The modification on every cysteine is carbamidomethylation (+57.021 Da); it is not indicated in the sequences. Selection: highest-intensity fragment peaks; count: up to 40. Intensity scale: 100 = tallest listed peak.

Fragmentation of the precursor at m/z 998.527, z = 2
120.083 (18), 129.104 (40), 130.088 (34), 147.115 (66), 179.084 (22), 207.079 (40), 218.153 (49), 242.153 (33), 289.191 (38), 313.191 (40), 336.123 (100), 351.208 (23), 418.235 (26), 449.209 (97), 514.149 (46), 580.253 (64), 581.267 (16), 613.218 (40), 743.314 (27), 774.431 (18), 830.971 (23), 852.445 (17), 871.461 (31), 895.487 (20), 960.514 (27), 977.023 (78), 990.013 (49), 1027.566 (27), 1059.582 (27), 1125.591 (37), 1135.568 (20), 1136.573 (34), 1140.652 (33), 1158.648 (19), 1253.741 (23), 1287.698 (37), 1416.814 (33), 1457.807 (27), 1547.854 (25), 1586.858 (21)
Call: [Carbamyl]-YEIMYIIRPNIEEAAK (confidence 0.90)
Calculated monoisotopic mass: 1995.0135 Da | Share of listed intensity explained: 64% | Source protein: Small ribosomal subunit protein bS6 (rpsF, A0A2R8A4M3) | Residues: 7-22 | Species: Carnobacterium divergens
Peak annotations:
120.083 18 none
129.104 40 y1-H2O+
130.088 34 y1-NH3+
147.115 66 y1+
179.084 22 a1+
207.079 40 b1+
218.153 49 y2+
242.153 33 none
289.191 38 y3+
313.191 40 none
336.123 100 b2+
351.208 23 none
418.235 26 y4+
449.209 97 b3+
514.149 46 none
580.253 64 b4+
581.267 16 none
613.218 40 none
743.314 27 b5+
774.431 18 y13++
830.971 23 y14++
852.445 17 none
871.461 31 y8+
895.487 20 y15++
960.514 27 none
977.023 78 none
990.013 49 p-NH3++
1027.566 27 y9+
1059.582 27 none
1125.591 37 b8+
1135.568 20 none
1136.573 34 none
1140.652 33 y10+
1158.648 19 none
1253.741 23 y11+
1287.698 37 none
1416.814 33 y12+
1457.807 27 none
1547.854 25 y13+
1586.858 21 none

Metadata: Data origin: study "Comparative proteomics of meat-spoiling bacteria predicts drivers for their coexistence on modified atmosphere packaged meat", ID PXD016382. Experimental condition: material: bacterial cells; medium: meat simulation medium; time: exponential growth phase. Digested with trypsin. Fragmentation by HCD; spectra measured on Q Exactive HF-X.